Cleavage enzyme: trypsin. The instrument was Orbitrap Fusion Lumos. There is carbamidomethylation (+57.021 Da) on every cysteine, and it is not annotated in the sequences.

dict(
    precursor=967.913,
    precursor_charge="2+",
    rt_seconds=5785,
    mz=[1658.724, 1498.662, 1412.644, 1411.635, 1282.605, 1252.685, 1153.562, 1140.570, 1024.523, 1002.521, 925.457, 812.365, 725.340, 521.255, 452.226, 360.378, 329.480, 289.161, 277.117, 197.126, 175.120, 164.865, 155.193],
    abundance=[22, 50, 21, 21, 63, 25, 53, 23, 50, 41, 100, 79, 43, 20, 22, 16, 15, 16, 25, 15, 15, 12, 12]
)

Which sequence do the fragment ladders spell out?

The uncharged mass of the precursor at m/z 967.913 (2+) is 1933.811 Da.

y ladder, read from the C-terminal end, beginning with water plus a proton (19.018):
y1 175.120: +156.102 = R
y2 289.161: +114.041 = N
y3 452.226: +163.065 = Y
y5 725.340: +273.114 = tentatively C(+57.02) + L/I, or S + W, order unknown
y6 812.365: +87.025 = S
y7 925.457: +113.092 = L/I
y8 1024.523: +99.066 = V
y9 1153.562: +129.039 = E
y10 1282.605: +129.043 = E
y11 1411.635: +129.030 = E
y12 1498.662: +87.027 = S
Subtract the last y ion from the whole peptide (MH+): 436.16 = an unresolved gap

Result: [436.16]SEEEVLS[273.114]YNR, incomplete where a mass is shown. Any L could be I.

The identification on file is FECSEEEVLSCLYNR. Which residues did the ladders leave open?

436.16: FEC[Carbamidomethyl], 436.142 by calculation
273.114: C[Carbamidomethyl]L, 273.115 by calculation
The peptide's calculated mass is 1933.819 Da.

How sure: firm, 99%
Peak identities: 175.120 -> y1; 277.117 -> b2; 289.161 -> y2; 452.226 -> y3; 725.340 -> y5; 812.365 -> y6; 925.457 -> y7; 1024.523 -> y8; 1153.562 -> y9; 1282.605 -> y10; 1411.635 -> y11; 1412.644 -> y11 isotope; 1498.662 -> y12; 1658.724 -> y13